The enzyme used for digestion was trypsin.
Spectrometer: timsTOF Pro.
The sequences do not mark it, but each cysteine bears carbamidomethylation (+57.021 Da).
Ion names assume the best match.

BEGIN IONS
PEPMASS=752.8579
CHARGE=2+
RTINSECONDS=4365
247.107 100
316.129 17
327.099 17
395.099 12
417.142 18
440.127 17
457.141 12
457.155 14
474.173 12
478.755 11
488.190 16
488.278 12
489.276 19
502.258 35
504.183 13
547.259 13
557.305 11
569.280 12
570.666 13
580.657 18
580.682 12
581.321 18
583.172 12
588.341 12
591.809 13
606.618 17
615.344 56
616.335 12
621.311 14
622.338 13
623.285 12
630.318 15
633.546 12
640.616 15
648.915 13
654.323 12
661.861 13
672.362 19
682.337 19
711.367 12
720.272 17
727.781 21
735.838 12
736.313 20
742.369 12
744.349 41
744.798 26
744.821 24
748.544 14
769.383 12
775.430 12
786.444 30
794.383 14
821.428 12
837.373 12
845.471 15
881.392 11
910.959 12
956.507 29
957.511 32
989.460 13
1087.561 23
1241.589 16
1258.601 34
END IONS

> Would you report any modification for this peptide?
No reportable modification.

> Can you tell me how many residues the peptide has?
Length: 15 residues.

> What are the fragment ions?
247.107 [y2 +PM]; 720.272 [y7]; 502.258 [b5]; 615.344 [b6 +I]; 672.362 [b7 +G]; 956.507 [b10 +LGN]; 1258.601 [b13 +MGN]; 1241.589 [b13-NH3]; 744.349 [parent-NH3 2+]; 957.511 [b10 iso1]

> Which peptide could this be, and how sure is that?
TPVGFIGLGNMGNPM
Match confidence: very high

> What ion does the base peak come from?
For m/z 247.107, the assignment is y2: the last 2 residues (PM), charge 1+.

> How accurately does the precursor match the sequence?
The expected m/z is 752.8680, making the error -13.4 ppm.

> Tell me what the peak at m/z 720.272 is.
That's y7 at m/z 720.272, in other words the last 7 residues (GNMGNPM), charge 1+.

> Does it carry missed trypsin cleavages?
It has none.